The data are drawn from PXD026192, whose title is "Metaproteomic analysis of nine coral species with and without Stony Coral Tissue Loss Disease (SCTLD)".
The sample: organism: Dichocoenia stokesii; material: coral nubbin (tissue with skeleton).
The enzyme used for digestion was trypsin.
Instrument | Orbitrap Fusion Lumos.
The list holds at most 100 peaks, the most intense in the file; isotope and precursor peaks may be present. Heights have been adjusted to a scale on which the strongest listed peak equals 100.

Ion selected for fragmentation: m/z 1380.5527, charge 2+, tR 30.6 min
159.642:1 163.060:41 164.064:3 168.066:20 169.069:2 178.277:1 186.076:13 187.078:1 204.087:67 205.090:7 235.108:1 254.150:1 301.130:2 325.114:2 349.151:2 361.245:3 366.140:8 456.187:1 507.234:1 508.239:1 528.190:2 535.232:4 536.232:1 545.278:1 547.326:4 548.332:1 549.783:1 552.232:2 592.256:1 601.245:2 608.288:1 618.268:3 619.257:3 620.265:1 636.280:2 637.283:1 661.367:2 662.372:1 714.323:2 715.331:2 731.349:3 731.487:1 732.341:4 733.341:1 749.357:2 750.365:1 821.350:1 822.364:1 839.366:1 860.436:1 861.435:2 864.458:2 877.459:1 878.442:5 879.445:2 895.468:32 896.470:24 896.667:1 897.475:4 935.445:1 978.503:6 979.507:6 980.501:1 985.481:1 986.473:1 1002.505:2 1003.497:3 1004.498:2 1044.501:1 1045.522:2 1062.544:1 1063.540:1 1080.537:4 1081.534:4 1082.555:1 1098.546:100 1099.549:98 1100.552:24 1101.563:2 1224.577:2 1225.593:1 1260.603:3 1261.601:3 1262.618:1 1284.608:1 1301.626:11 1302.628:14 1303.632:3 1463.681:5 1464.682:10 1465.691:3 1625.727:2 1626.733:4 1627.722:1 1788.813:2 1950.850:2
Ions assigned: 361.245 is y3 +TLK | 547.326 is y4 +W | 661.367 is y5 +N | 349.151 is b3 +YAN | 535.232 is b4 +W | 636.280 is b5 +T | 749.357 is b6 +L | 618.268 is b5-H2O | 619.257 is b5-NH3 | 731.349 is b6-H2O | 732.341 is b6-NH3 | 507.234 is a4 | 608.288 is a5 | 168.066 is HexNAc-2H2O | 186.076 is HexNAc-H2O | 204.087 is HexNAc | 366.140 is HexHexNAc | 528.190 is Hex2HexNAc | 549.783 is Y1++ | 895.468 is Y0 | 1098.546 is Y1 | 1301.626 is Y2 | 1463.681 is Y3 | 1625.727 is Y4 | 301.130 is internal-NW | 169.069 is HexNAc-2H2O isotope | 187.078 is HexNAc-H2O isotope | 205.090 is HexNAc isotope | 536.232 is b4 isotope | 548.332 is y4 isotope | 620.265 is b5-NH3 isotope | 637.283 is b5 isotope | 662.372 is y5 isotope | 733.341 is b6-NH3 isotope | 750.365 is b6 isotope | 896.470 is Y0 isotope | 897.475 is Y0 2nd isotope | 1099.549 is Y1 isotope | 1100.552 is Y1 2nd isotope | 1101.563 is Y1 3rd isotope | 1302.628 is Y2 isotope | 1303.632 is Y2 2nd isotope | 1626.733 is Y4 isotope
Top hit: YAN(+1864.63)WTLK
Reliability: 90%
Mods: an N-glycan of composition HexNAc2Hex9 on N3
Formula: C113H178N12O66
Mass error: -1.2 ppm
Intensity explained: 77%